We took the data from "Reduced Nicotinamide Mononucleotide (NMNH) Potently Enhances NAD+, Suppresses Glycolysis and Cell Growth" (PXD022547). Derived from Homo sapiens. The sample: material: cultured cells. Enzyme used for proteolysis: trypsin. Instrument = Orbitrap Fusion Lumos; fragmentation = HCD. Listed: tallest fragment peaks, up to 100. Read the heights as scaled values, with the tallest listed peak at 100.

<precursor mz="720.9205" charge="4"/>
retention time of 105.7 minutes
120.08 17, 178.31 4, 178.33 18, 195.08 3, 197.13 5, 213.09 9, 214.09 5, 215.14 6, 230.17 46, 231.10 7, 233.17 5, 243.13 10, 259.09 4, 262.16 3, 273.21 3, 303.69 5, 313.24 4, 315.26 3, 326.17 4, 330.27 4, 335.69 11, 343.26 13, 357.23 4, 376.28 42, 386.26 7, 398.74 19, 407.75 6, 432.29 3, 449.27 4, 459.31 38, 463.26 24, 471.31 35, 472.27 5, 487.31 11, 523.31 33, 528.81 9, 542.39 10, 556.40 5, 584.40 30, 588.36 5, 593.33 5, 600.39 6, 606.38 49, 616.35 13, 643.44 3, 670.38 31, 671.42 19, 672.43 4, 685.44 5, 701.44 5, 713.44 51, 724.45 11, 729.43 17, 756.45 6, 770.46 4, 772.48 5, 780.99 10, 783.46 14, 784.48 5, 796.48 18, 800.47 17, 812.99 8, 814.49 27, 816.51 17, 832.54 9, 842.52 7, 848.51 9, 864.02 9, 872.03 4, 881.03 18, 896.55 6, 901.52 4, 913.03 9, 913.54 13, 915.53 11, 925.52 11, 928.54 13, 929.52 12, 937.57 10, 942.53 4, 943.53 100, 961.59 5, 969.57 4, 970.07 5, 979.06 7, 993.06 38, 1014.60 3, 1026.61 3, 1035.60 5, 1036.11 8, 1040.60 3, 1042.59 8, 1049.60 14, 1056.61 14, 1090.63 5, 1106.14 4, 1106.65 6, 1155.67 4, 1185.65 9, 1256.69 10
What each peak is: y1+ +K[TMT6plex] = 376.28, y2+ +M[Oxidation] = 523.31, y2++ = 262.16, y3+ +F = 670.38, y3++ = 335.69, y4+ +L = 783.46, y5+ +L = 896.55, y8++ +K[TMT6plex]EE = 756.45, y9++ +L = 812.99, y10++ +A = 848.51, y11++ +E = 913.03, y12++ +I = 969.57, b1+ +[TMT6plex]-L = 343.26, b2+ +Q = 471.31, b3+ +L = 584.40, b4+ +E = 713.44, b5+ +T = 814.49, b6+ +E = 943.53, b7+ +I = 1056.61, b8+ +E = 1185.65, b9+ +A = 1256.69, b11++ +LK[TMT6plex] = 864.02, b12++ +E = 928.54, b13++ +E = 993.06, b14++ +L = 1049.60, b15++ +L = 1106.14, y2-CH4SO+ = 459.31, y3-CH4SO+ = 606.38, y3-CH4SO++ = 303.69, y5-CH4SO+ = 832.54, y6-CH4SO+ = 961.59, y7-CH4SO+ = 1090.63, y8-CH4SO++ = 724.45, y9-CH4SO++ = 780.99, y10-CH4SO++ = 816.51, y11-CH4SO++ = 881.03, y12-CH4SO++ = 937.57, b5-H2O+ = 796.48, b6-H2O+ = 925.52, b14-H2O++ = 1040.60, a1+ = 315.26, a3+ = 556.40, a4+ = 685.44, a6+ = 915.53, internal ET-H2O = 213.09, internal LE-CO = 215.14, internal ET = 231.10, internal LE = 243.13, internal EE = 259.09, internal K[TMT6plex]E = 487.31, internal ALK[TMT6plex] = 542.39, internal LK[TMT6plex]E = 600.39, internal K[TMT6plex]EE = 616.35, internal LK[TMT6plex]EE = 729.43, imm. F = 120.08, cleaved tag = 230.17, y12++ isotope = 970.07, b15++ isotope = 1106.65
Best match: [TMT6plex]-LQLETEIEALK[TMT6plex]EELLFM[Oxidation]K[TMT6plex]
Est. probability: 99%
Alternatives: none close
Modifications: a TMT 6/10/11-plex tag on the N-terminus, a TMT 6/10/11-plex tag on K11, oxidation on M17 and a TMT 6/10/11-plex tag on K18; Calculated mass: 2879.6538 Da; Bond coverage: 17 of 17; Protein match: Keratin, type I cytoskeletal 18 (KRT18, P05783); Organism: Homo sapiens; Precursor neutral mass: 2879.653 Da